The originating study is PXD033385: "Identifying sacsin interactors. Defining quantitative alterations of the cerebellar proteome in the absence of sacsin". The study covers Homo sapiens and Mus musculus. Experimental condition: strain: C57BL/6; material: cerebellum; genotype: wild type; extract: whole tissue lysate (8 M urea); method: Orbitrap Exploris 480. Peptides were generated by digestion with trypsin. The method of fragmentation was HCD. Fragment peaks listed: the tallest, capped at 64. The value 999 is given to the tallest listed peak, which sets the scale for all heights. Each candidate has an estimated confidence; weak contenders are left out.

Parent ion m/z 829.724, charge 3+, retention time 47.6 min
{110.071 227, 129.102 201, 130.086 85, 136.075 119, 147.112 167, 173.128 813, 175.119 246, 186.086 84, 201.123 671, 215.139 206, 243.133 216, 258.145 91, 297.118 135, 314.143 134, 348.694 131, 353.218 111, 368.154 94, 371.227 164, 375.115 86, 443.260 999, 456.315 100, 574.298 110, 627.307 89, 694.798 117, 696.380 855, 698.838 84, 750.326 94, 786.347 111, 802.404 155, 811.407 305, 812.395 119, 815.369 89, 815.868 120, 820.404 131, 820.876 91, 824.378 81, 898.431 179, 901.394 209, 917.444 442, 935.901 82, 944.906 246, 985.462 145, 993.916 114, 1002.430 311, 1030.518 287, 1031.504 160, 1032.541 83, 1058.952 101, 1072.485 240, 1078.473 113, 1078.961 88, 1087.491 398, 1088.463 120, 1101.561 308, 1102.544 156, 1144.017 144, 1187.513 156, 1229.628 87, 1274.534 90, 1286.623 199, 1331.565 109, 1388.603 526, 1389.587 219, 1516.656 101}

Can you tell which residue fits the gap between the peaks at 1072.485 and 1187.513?
Spacing 115.028 -> aspartate (D), residue mass 115.027.

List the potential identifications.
{"SLLGLDSGDLQGGSDSSSDPSTHVR": "99%"}

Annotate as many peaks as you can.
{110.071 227 imm(H), 129.102 201 n/a, 130.086 85 n/a, 136.075 119 n/a, 147.112 167 n/a, 173.128 813 a2, 175.119 246 y1, 186.086 84 int QG, 201.123 671 b2, 215.139 206 n/a, 243.133 216 n/a, 258.145 91 n/a, 297.118 135 n/a, 314.143 134 n/a, 348.694 131 y6++, 353.218 111 b4-H2O, 368.154 94 n/a, 371.227 164 b4, 375.115 86 int DSGD, 443.260 999 n/a, 456.315 100 n/a, 574.298 110 n/a, 627.307 89 n/a, 694.798 117 y14++, 696.380 855 y6, 698.838 84 n/a, 750.326 94 y15-NH3++, 786.347 111 n/a, 802.404 155 n/a, 811.407 305 y7, 812.395 119 n/a, 815.369 89 y16++, 815.868 120 y16++ M+1, 820.404 131 n/a, 820.876 91 n/a, 824.378 81 n/a, 898.431 179 y8, 901.394 209 y18++, 917.444 442 n/a, 935.901 82 y19-H2O++, 944.906 246 y19++, 985.462 145 y9, 993.916 114 y20-NH3++, 1002.430 311 y20++, 1030.518 287 n/a, 1031.504 160 n/a, 1032.541 83 n/a, 1058.952 101 y21++, 1072.485 240 y10, 1078.473 113 y22-H2O++, 1078.961 88 y22-NH3++, 1087.491 398 y22++, 1088.463 120 n/a, 1101.561 308 n/a, 1102.544 156 n/a, 1144.017 144 y23++, 1187.513 156 y11, 1229.628 87 n/a, 1274.534 90 y12, 1286.623 199 n/a, 1331.565 109 y13, 1388.603 526 y14, 1389.587 219 n/a, 1516.656 101 y15}

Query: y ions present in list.
y1, y6, y7, y8, y9, y10, y11, y12, y13, y14, y15, y16, y18, y19, y20, y21, y22 and y23.

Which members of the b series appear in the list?
b2 and b4.

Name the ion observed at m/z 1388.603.
The peak at m/z 1388.603 belongs to y14, i.e. the last 14 residues (GGSDSSSDPSTHVR), charge 1+.

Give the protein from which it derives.
Tuberin (Tsc2, Q61037, Mus musculus), residues 1079 to 1103.